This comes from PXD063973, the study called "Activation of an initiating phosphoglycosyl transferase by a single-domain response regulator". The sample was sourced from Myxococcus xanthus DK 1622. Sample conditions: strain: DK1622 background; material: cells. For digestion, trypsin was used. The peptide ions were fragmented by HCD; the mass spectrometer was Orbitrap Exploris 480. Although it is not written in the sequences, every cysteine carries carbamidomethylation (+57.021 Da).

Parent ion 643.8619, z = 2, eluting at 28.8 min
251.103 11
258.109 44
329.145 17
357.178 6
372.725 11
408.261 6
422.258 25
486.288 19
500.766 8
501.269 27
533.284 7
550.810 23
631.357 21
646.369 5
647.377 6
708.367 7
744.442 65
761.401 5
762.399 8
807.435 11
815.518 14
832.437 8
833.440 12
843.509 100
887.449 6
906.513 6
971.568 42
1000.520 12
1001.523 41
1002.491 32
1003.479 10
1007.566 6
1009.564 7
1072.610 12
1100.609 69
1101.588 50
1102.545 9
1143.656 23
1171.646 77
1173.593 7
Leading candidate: FRVVELVQEAP (98%)
Modifications: none | Formula: C59H95N15O17 | Calculated mass: 1285.7030 Da | Bonds covered: 6 of 10 | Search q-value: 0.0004 | Order taken from the database: F1-E5
Assigned peaks:
843.509 → b7
1171.646 → b10
1100.609 → b9
744.442 → b6
258.109 → internal-QE
971.568 → b8
422.258 → b7++
1143.656 → a10
550.810 → b9++
631.357 → b5
486.288 → b8++
329.145 → internal-QEA
815.518 → a7
1072.610 → a9
372.725 → b6++
357.178 → internal-VQE